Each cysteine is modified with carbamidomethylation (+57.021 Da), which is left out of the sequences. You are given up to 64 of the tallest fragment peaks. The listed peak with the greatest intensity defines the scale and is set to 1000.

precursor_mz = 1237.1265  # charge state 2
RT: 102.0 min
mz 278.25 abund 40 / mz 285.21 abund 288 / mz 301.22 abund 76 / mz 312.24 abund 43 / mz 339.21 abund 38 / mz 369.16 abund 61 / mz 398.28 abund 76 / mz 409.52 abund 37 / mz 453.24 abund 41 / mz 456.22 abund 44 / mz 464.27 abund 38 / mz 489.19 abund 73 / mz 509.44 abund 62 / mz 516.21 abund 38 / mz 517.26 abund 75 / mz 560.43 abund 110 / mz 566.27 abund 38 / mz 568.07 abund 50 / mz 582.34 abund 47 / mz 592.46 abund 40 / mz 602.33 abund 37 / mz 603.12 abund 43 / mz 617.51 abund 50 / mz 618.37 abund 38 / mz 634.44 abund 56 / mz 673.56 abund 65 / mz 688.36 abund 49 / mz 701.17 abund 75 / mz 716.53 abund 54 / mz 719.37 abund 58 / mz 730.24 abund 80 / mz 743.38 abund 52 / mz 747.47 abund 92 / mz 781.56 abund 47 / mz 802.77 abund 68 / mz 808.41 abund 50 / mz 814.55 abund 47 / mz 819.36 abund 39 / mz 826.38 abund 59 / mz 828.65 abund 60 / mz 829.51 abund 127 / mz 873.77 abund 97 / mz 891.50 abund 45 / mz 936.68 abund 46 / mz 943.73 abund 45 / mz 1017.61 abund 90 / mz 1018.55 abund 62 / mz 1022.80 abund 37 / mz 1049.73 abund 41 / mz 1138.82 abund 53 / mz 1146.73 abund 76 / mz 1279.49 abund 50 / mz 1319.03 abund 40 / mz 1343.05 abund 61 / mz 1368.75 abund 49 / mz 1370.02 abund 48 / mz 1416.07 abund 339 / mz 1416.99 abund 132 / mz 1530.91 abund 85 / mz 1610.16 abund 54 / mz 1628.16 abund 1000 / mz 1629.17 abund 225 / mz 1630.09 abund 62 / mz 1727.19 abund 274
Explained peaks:
  560.43 y5
  673.56 y6 +L
  802.77 y7 +E
  873.77 y8 +A
  1017.61 y10 +GS
  1146.73 y11 +E
  1416.07 y14 +PTA
  1530.91 y15 +D
  1628.16 y16 +P
  814.55 y16^2+
  1727.19 y17 +V
  285.21 b3 +NGL
  398.28 b4 +I
  747.47 b7 +EGY
  509.44 b5-H2O
  828.65 b8-H2O
  829.51 b8-NH3
  1138.82 b11-NH3
  719.37 a7
  1018.55 y10 M+1
  1416.99 y14 M+1
  1629.17 y16 M+1
Putative peptide: NGLIEGYVPDPTAEGSAELTQALK, high
Modified residues: none | Elemental formula: C108H173N27O39 | Share of listed intensity explained: 63% | Bonds covered: 12 of 23 | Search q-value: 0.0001 | From protein: Polyribonucleotide nucleotidyltransferase (pnp, Q9RSR1) | Protein positions: 275-298 | Species: Deinococcus radiodurans | Precursor neutral mass: 2472.238 Da | Stretches of unproven order: N1-L3, E5-Y7, P11-A13, G15-S16, T20-K24

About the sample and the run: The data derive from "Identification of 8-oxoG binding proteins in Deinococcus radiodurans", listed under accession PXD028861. Taxonomy: Deinococcus radiodurans R1 = ATCC 13939 = DSM 20539. Sample details: strain: R1 (ATCC 13939); material: whole-cell lysate; genotype: wild type; treatment: 8-oxoG-modified RNA bait; medium: TGY; time: harvested at OD600 0.8; extract: RNA affinity pull-down eluate. Enzymatic digestion was performed using trypsin. The peptide ions were fragmented by HCD. Low-resolution MS/MS; allow 0.5 m/z on fragment masses.